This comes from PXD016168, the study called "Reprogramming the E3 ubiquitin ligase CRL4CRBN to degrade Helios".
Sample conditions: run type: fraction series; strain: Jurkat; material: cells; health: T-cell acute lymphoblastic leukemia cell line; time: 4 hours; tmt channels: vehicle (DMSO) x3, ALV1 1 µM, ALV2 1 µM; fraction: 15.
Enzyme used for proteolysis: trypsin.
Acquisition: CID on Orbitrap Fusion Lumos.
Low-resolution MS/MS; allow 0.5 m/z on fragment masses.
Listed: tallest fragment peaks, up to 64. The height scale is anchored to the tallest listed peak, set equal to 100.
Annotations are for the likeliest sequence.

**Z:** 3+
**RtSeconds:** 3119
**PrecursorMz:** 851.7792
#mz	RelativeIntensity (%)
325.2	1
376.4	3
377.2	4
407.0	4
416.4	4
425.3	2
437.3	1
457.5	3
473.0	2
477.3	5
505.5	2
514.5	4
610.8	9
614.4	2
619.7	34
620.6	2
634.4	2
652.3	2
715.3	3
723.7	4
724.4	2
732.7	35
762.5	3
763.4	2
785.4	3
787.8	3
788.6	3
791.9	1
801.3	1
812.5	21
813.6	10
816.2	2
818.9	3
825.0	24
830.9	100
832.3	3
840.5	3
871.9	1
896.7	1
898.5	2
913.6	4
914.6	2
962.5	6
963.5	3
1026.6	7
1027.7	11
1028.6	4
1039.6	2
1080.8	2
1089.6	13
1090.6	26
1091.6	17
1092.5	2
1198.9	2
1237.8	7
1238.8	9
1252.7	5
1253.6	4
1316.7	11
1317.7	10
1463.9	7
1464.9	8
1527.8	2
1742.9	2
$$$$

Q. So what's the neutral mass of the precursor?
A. Neutral mass: 2552.316 Da; formula: (m/z − 1.00728) × 3.

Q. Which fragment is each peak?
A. 376.4: y1; 477.3: y2; 614.4: y3; 812.5: y5; 407.0: y5++; 913.6: y6; 457.5: y6++; 1027.7: y7; 514.5: y7++; 1237.8: y9; 619.7: y9++; 1463.9: y11; 732.7: y11++; 377.2: b1; 634.4: b3; 762.5: b4; 962.5: b6; 1090.6: b7; 1316.7: b9; 832.3: b5-NH3; 610.8: y9-H2O++ or y9-NH3++; 763.4: b4 isotope; 813.6: y5 isotope; 914.6: y6 isotope; 963.5: b6 isotope; 1028.6: y7 isotope; 1091.6: b7 isotope; 1317.7: b9 isotope

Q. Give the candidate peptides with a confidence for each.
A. (tmt)-M(ox)PC(cam)QSLQPEPINTPTHTK(tmt) (confidence 99%)

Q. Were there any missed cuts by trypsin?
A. Zero.

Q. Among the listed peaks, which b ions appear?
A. b1, b3, b4, b6, b7 and b9.